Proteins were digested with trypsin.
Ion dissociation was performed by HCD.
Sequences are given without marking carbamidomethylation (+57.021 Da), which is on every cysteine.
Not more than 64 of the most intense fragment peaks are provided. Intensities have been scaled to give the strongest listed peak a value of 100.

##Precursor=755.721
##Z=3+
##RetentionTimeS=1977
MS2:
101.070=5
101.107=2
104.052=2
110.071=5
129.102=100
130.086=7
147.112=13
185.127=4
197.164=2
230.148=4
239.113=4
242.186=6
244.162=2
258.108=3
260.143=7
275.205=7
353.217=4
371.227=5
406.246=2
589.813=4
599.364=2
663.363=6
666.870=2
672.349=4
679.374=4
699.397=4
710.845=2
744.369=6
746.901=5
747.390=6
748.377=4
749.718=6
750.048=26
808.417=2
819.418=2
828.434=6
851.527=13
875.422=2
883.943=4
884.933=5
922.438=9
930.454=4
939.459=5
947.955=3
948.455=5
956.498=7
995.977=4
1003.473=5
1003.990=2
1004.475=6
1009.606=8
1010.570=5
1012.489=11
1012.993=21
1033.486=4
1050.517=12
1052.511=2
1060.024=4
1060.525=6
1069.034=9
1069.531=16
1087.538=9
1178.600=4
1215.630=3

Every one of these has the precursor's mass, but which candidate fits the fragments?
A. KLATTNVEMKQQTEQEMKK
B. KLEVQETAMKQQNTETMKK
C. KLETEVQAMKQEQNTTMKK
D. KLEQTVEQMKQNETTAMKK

It's D: KLEQTVEQMKQNETTAMKK.

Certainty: confident, 99%
Marked peaks: 129.10 -> y1-H2O, 750.05 -> p-NH3+++, 1012.99 -> y17++ isotope, 1069.53 -> b9-H2O, 147.11 -> y1, 1050.52 -> y9, 1012.49 -> y17++, 1069.03 -> y18++, 1087.54 -> b9, 260.14 -> internal MK, 275.21 -> y2, 956.50 -> b8, 130.09 -> y1-NH3, 1060.53 -> y18-NH3++, 242.19 -> b2, 828.43 -> b7, 749.72 -> p-H2O+++, 948.46 -> y16++ isotope, 371.23 -> b3, 1003.47 -> y17-H2O++, 101.07 -> imm. Q, 589.81 -> y10++, 930.45 -> b16++, 679.37 -> y6, 699.40 -> b6, 995.98 -> b17++, 1178.60 -> y10, 883.94 -> y15++, 1060.02 -> b18++, 672.35 -> b11++, 1033.49 -> y9-NH3, 353.22 -> b3-H2O, 1215.63 -> b10, 947.96 -> y16++, 258.11 -> internal EQ, 104.05 -> imm. M, 710.85 -> y12-NH3++, 101.11 -> a1, 406.25 -> y3, 808.42 -> y7, 875.42 -> y15-NH3++